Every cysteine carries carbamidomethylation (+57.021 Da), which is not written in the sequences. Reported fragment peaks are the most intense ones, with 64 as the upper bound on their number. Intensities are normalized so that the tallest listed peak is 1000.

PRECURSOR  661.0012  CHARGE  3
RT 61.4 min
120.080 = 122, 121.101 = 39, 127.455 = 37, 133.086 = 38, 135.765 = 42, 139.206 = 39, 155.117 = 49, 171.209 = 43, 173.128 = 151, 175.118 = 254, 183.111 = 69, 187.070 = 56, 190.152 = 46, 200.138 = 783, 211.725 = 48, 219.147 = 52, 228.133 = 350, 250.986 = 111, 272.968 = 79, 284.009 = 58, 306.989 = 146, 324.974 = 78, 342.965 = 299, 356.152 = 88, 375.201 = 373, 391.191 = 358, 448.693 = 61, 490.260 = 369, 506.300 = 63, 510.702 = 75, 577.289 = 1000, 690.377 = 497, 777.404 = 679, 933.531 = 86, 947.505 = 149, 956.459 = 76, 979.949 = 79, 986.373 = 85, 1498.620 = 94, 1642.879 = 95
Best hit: NIFVNGTTGEGLSLSVSER with an M+1 precursor (probable, 90%)
PTMs: none
Monoisotopic mass: 1978.9960 Da
From protein: N-acetylneuraminate lyase (NPL, Q9BXD5)
Species: Homo sapiens
Precursor neutral mass: 1979.982 Da (M+1 peak)
Peak annotations:
577.289 y5
200.138 a2
777.404 y7
690.377 y6
375.201 b3
490.260 y4
391.191 y3
228.133 b2
175.118 y1
947.505 y9
120.080 Imm-F
187.070 int(GE)

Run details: This one is from Homo sapiens. Digestion of the proteins employed trypsin. Fragmentation technique: HCD.